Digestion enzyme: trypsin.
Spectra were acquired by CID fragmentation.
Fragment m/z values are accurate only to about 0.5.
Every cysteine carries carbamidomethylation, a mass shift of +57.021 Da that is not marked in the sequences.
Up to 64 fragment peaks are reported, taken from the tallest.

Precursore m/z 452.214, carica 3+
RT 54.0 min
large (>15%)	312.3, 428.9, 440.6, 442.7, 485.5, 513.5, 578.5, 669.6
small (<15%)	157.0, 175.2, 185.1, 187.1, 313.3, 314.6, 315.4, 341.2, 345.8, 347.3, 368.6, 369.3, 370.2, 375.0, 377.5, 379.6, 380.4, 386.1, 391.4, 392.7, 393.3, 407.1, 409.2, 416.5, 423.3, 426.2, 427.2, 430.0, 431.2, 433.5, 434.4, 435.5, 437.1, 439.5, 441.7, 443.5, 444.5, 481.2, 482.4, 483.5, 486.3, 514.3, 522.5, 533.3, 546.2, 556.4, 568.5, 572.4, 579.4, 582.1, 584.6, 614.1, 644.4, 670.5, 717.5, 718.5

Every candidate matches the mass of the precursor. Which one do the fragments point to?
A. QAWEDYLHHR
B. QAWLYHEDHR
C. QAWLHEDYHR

B, sequence QAWLYHEDHR. Matched b and y ion counts: 8 for A, 12 for B and 10 for C.

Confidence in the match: 99%
Fragment ions: 513.5: b8-H2O++, 428.9: y6++, 312.3: y2, 485.5: y7++, 578.5: y8++, 369.3: b3-NH3, 386.1: b3 or y8+++, 391.4: b6-H2O++, 556.4: y4, 370.2: b3-NH3 isotope, 175.2: y1